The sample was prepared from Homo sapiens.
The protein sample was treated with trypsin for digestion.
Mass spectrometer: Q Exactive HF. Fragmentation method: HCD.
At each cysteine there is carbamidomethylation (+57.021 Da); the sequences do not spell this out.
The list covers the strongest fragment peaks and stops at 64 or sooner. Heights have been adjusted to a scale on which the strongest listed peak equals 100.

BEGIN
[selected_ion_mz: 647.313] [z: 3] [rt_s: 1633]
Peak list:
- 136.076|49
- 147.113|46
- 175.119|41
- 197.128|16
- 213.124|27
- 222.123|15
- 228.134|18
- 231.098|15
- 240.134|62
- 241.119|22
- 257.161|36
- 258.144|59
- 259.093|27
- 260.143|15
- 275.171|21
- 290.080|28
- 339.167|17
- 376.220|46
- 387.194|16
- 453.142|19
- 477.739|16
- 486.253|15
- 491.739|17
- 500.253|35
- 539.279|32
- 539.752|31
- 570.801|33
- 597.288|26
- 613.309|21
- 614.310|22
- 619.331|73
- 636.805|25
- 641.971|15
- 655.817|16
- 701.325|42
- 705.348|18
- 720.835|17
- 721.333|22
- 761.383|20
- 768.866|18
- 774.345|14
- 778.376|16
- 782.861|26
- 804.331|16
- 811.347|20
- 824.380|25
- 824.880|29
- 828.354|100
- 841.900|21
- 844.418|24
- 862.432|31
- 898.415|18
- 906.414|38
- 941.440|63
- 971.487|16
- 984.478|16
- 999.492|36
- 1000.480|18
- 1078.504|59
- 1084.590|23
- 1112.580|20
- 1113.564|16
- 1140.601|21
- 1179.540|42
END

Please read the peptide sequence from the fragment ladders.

The precursor m/z of 647.313 at charge 3+ translates to a neutral mass of 1938.917 Da.

y series, read from the C-terminus, beginning at water plus a proton (19.018):
y1 147.113: +128.095 = K
y2 275.171: +128.058 = Q
y3 376.220: +101.049 = T
y4 539.279: +163.059 = Y
y6 828.354: +289.075 = tentatively C(+57.02) + E, order unknown
y7 941.440: +113.086 = L/I
y8 1078.504: +137.064 = H
y9 1179.540: +101.036 = T
Whole peptide (MH+) minus the last y ion: 760.38 = residues not identified by this step

The b series is read from the N-terminus and starts from a proton (1.007):
b2 258.144: +257.137 = tentatively E + K, or R + T, order unknown
b3 387.194: +129.050 = E
b5 614.310: +227.116 = tentatively L/I + N, or Q + V, order unknown
b6 761.383: +147.073 = F
b7 862.432: +101.049 = T
b8 999.492: +137.060 = H
b9 1112.580: +113.088 = L/I

Sequence with mass gaps: <257.137>E<227.116>FTHL<289.075>YTQK. Mass does not tell L from I, so L stands for either.

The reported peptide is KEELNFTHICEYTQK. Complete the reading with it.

Gap 257.137 -> KE (257.138)
Gap 227.116 -> LN (227.127)
Gap 289.075 -> C[+57.0215]E (289.073)
Its calculated mass is 1938.915 Da, and the precursor gives 1938.917.

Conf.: secure
Interpreted peaks: 147.113 = y1+, 275.171 = y2+, 376.220 = y3+, 539.279 = y4+, 828.354 = y6+, 941.440 = y7+, 1078.504 = y8+, 539.752 = y8++, 1179.540 = y9+, 720.835 = y11++, 841.900 = y13++, 906.414 = y14++, 258.144 = b2+, 387.194 = b3+, 614.310 = b5+, 761.383 = b6+, 862.432 = b7+, 999.492 = b8+, 500.253 = b8++, 1112.580 = b9+, 636.805 = b10++, 701.325 = b11++, 782.861 = b12++, 257.161 = y2-H2O+, 768.866 = y12-NH3++, 240.134 = b2-H2O+, 241.119 = b2-NH3+, 597.288 = b5-NH3+, 844.418 = b7-H2O+, 491.739 = b8-NH3++, 774.345 = b12-NH3++, 824.380 = b13-H2O++, 824.880 = b13-NH3++, 228.134 = int(LN), 231.098 = int(EE-CO), 259.093 = int(EE), 290.080 = int(CE), 453.142 = int(CEY), 136.076 = imm. Y, 721.333 = y11++ 13C